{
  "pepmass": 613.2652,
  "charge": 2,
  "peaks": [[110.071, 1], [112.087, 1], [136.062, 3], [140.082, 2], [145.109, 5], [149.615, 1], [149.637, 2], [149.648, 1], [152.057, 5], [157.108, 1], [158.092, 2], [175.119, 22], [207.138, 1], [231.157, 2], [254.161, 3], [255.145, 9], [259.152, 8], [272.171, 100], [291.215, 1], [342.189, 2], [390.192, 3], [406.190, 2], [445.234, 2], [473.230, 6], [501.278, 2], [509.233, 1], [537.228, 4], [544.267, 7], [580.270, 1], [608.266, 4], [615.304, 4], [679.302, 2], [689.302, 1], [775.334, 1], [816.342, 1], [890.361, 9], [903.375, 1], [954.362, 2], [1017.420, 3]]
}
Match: [+144.1021]-NMM[+15.9949]AAC[+57.0215]DPR, 0.70; else [+144.1021]-NM[+15.9949]MAAC[+57.0215]DPR, 0.30
Same sequence; the site is what is uncertain.
Observed mass: 1224.516 Da
Identified fragments, taking the likeliest candidate:
* 112.09 = imm R-NH3
* 145.11 = cleaved tag
* 157.11 = y1-H2O+
* 158.09 = y1-NH3+
* 175.12 = y1+
* 231.16 = a1+
* 254.16 = y2-H2O+
* 255.15 = y2-NH3+
* 259.15 = b1+
* 272.17 = y2+
* 390.19 = b2+
* 473.23 = b3-CH4SO+
* 509.23 = a3+
* 537.23 = b3+
* 544.27 = b4-CH4SO+
* 580.27 = a4+
* 608.27 = b4+
* 615.30 = b5-CH4SO+
* 679.30 = b5+
* 689.30 = y6+
* 775.33 = b6-CH4SO+
* 890.36 = b7-CH4SO+
* 903.38 = y8-CH4SO+
* 954.36 = b7+

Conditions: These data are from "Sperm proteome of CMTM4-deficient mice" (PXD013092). The sample analysed here came from Mus musculus. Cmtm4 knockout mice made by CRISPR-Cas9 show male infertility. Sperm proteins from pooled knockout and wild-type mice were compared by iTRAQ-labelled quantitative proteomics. Experimental condition: material: sperm; itraq mix: Cmtm4 knockout and wild type. Proteins were proteolysed with trypsin. For these measurements the instrument was Q Exactive.